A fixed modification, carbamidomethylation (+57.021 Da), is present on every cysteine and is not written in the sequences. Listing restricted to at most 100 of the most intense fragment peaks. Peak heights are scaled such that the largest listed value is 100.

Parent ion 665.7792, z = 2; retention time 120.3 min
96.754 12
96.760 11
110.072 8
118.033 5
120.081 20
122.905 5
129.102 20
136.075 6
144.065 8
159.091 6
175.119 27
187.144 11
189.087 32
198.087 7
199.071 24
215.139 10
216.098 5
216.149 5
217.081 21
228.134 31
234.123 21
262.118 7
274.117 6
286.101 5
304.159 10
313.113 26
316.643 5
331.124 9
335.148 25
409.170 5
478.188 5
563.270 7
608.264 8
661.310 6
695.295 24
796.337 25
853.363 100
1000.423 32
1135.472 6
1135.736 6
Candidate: DTNFGTSCICR
Match probability: 0.99
Mods: only the fixed ones
Elemental formula: C52H83N17O20S2
Monoisotopic mass: 1329.5442 Da
Explained intensity: 68%
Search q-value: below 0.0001
Protein match: Protein BUD31 homolog (TRIADDRAFT_21240, B3RPS3)
Observed mass: 1329.544 Da
Residues whose order the peaks leave open: D1-T2, C8-I9
Annotated peaks: Imm-F (120.081); y(1) (175.119); a(2) (189.087); internal-TN-H2O (198.087); b(2)-H2O (199.071); internal-TN (216.098); b(2) (217.081); internal-NF-CO (234.123); internal-NF (262.118); b(3)-H2O (313.113); b(3) (331.124); y(2) (335.148); b(4) (478.188); y(4) (608.264); y(5) (695.295); y(6) (796.337); y(7) (853.363); y(8) (1000.423)

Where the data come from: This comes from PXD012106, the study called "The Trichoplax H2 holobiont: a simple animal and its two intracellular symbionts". The sample under study is from Trichoplax sp. H2. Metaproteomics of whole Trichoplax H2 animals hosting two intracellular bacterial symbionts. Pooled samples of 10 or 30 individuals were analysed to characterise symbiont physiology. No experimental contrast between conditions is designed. Digested with trypsin. Fragment spectra were generated by HCD and measured on Q Exactive.